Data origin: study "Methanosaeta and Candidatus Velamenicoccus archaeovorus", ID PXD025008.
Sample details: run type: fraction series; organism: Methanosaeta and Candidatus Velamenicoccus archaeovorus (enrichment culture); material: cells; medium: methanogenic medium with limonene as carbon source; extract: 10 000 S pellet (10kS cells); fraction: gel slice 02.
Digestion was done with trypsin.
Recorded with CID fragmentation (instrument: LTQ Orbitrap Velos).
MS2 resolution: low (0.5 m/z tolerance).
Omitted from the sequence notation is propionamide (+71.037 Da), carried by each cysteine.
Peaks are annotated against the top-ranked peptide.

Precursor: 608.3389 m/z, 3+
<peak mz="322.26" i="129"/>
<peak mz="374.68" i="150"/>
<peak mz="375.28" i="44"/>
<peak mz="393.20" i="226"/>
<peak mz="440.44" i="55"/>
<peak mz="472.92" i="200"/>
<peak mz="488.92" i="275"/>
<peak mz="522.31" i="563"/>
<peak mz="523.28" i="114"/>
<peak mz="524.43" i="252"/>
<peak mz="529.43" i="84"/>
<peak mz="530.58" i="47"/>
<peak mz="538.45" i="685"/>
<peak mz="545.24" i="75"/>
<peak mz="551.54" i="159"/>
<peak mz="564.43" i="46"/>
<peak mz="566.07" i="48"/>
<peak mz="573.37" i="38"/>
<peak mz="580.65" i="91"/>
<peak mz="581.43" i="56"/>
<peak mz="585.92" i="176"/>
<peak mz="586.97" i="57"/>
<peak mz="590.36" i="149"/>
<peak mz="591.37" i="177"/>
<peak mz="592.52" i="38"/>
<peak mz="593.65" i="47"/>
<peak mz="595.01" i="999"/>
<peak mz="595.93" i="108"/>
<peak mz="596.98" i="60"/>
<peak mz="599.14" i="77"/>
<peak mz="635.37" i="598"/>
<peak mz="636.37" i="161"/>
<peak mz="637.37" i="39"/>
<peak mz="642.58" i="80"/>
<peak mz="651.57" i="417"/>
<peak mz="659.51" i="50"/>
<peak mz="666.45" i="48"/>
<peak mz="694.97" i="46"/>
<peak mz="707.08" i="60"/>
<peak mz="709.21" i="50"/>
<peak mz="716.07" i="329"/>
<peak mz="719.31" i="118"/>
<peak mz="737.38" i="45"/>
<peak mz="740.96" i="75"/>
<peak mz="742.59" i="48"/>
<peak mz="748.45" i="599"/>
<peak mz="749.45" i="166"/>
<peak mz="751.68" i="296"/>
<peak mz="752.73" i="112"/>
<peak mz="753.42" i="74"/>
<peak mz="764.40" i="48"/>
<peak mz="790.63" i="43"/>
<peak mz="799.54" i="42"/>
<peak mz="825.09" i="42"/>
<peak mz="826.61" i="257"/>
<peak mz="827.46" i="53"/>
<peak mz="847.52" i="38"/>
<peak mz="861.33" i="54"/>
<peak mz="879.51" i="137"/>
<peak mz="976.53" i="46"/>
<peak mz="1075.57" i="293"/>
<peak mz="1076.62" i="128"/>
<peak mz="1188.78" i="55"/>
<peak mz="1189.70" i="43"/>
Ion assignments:
- 322.26: y2
- 393.20: y3
- 522.31: y4
- 748.45: y6
- 374.68: y6 2+
- 847.52: y7
- 472.92: y8 2+
- 694.97: y12 2+
- 764.40: b7
- 879.51: b8
- 440.44: b8 2+
- 976.53: b9
- 488.92: b9 2+
- 1075.57: b10
- 538.45: b10 2+
- 651.57: b12 2+
- 716.07: b13 2+
- 751.68: b14 2+
- 825.09: b15 2+
- 529.43: b10-H2O 2+
- 642.58: b12-H2O 2+
- 585.92: b11-H2O 2+ or y10-H2O 2+
- 595.01: y10 2+ or b11 2+
- 635.37: y5 or b6
- 523.28: y4 iso1
- 749.45: y6 iso1
- 1076.62: b10 iso1
Potential peptides:
1) ILAHLSEDPVLLEAFR: firm
Mods: none
Chemical formula: C84H135N21O24
Mass error: -2.2 ppm
Explained intensity: 70%
Bond coverage: 9 of 15
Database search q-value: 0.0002
Neutral mass: 1821.995 Da
Stretches of unproven order: I1-H4, L5-E7